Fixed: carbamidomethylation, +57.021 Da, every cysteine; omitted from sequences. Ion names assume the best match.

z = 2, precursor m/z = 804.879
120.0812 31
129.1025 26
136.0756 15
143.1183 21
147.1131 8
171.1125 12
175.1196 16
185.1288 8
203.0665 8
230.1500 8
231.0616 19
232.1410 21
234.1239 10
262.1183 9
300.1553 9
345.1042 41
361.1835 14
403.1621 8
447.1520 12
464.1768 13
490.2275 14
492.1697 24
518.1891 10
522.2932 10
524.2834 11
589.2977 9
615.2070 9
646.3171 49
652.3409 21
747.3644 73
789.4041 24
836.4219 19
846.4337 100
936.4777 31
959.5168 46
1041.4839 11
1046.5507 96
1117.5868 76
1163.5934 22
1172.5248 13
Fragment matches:
ion	m/z
y1	175.12
y2	232.14
y3	361.18
y4	490.23
y5	589.30
y6	646.32
y7	747.36
y8	846.43
y9	959.52
y10	1046.55
y11	1117.59
b2	231.06
b3	345.10
b4	492.17
a2	203.07
a4	464.18
int. NF-CO	234.12
int. NF	262.12
imm F	120.08
Candidate: DDNFASIVTGVEQ(deam)GR
Chance of being right: 99%
Elemental formula: C67H105N19O27
Calculated monoisotopic mass: 1607.7427 Da
Cleavages seen: 13 of 14
Source protein: Potassium-transporting ATPase alpha chain 1 (ATP4A, P20648)
Residues: 763-777
Species: Homo sapiens
Neutral mass: 1607.743 Da
Order not fixed by the main ion series: none

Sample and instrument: The biological material was derived from Homo sapiens. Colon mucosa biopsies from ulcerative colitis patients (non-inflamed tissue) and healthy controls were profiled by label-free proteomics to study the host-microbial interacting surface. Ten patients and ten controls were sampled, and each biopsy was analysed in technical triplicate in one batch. Conditions of this sample: material: colon mucosa biopsy (sigmoid); clinical group: ulcerative colitis (non-inflamed tissue); method: nanoLC C18, Q Exactive Plus, positive DDA, label-free. The technique used to fragment the peptides was HCD.